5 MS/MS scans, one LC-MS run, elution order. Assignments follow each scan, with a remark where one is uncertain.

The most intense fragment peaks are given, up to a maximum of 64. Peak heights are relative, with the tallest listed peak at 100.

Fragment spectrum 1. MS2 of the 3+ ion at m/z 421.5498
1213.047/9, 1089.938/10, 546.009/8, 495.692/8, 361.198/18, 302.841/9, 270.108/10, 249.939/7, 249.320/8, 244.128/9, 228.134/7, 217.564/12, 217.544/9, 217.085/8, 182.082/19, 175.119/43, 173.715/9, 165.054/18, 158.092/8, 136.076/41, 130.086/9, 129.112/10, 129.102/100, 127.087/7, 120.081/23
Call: none found

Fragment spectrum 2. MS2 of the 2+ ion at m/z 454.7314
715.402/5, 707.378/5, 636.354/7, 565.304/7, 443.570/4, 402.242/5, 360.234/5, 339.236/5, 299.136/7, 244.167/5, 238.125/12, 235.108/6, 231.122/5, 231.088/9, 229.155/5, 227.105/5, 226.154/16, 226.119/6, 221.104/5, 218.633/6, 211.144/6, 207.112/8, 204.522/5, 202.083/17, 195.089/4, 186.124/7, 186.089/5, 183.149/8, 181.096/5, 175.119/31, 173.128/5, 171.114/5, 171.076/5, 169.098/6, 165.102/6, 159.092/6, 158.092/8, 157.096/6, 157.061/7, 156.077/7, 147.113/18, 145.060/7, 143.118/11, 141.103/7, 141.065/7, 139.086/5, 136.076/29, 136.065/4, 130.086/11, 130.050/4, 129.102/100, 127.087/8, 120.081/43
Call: SNAAYAVGR
Estimated confidence: moderate
Assigned peaks:
ion	m/z
y1	175.12
y4	402.24
y5	565.30
y6	636.35
y7	707.38
b2	202.08
y1-NH3	158.09
immonium Y	136.08

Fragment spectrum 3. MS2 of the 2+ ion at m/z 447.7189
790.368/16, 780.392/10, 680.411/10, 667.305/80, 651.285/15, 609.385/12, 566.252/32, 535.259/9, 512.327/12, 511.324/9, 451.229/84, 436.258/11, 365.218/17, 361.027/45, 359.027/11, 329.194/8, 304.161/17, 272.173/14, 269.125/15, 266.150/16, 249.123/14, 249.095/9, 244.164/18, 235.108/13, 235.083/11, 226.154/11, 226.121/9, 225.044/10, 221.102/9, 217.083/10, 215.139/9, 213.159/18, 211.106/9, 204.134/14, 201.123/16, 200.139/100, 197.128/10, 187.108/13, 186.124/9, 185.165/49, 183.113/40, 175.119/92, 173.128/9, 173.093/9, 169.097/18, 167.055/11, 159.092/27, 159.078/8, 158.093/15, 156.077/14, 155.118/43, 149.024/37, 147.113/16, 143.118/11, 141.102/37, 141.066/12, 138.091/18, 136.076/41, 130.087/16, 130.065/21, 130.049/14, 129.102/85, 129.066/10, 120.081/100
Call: NLTDFER
Estimated confidence: strong
Assigned peaks:
ion	m/z
y1	175.12
y2	304.16
y3	451.23
y4	566.25
y5	667.31
y6	780.39
y1-NH3	158.09
b2-NH3	211.11
a2	200.14
immonium F	120.08

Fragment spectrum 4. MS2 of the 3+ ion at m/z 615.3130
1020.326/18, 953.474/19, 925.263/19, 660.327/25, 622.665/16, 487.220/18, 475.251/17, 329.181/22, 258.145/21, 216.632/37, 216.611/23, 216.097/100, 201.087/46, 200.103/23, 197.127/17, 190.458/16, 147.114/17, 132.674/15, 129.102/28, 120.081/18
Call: no peptide assigned

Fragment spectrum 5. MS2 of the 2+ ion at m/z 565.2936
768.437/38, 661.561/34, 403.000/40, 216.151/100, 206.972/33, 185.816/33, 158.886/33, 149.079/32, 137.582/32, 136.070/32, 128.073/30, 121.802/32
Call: HSHSGRRHR
Estimated confidence: weak
Assigned peaks:
ion	m/z
y6	768.44

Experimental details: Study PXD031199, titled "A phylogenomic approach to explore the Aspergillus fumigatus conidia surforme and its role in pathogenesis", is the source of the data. Sample details: material: conidial surface peptides (trypsin shaving); medium: potato dextrose agar. Digestion protease: trypsin. For these measurements the instrument was Q Exactive HF.